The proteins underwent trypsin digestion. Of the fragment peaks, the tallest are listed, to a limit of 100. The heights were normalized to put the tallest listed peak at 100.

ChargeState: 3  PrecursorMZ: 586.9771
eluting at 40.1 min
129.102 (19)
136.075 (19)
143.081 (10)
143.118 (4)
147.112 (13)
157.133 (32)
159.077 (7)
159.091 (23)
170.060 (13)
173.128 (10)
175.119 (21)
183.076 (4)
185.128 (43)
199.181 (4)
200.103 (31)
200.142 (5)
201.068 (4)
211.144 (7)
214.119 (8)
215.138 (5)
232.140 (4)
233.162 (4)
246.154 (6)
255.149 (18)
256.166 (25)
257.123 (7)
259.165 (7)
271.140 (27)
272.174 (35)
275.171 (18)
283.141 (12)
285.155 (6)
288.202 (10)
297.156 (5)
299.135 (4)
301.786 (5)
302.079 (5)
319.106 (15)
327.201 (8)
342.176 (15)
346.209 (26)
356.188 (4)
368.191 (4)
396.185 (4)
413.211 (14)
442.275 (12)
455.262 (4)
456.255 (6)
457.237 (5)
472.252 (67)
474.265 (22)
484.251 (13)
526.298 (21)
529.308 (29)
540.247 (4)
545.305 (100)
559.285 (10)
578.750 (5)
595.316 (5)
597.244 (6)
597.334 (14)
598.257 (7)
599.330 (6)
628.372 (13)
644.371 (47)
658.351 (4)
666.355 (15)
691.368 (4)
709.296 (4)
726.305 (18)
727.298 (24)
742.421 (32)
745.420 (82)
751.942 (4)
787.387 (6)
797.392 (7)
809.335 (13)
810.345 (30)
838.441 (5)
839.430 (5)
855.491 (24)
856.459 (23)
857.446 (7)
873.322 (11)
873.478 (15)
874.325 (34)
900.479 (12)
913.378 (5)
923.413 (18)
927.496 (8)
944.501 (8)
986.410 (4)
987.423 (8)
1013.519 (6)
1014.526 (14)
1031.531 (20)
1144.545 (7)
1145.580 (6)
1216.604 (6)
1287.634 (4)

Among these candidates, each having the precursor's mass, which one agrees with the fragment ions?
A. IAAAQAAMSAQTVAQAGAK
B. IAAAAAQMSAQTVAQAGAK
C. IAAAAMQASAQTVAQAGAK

IAAAQAAMSAQTVAQAGAK, choice A. Ion types: b and y; matched: 16 for A, 14 for B and 13 for C.

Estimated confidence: 99%
Assigned peaks:
147.112,y1
275.171,y3
346.209,y4
474.265,y5
545.305,y6
644.371,y7
745.420,y8
873.478,y9
944.501,y10
1031.531,y11
185.128,b2
256.166,b3
327.201,b4
455.262,b5
526.298,b6
597.334,b7
129.102,y1-18
457.237,y5-17
856.459,y9-17
927.496,y10-17
1014.526,y11-17
1216.604,y13-17
1287.634,y14-17
797.392,b9-18
157.133,a2
200.103,internal AGA
214.119,internal AAA
257.123,internal QAG
271.140,internal AAQ
342.176,internal AAAQ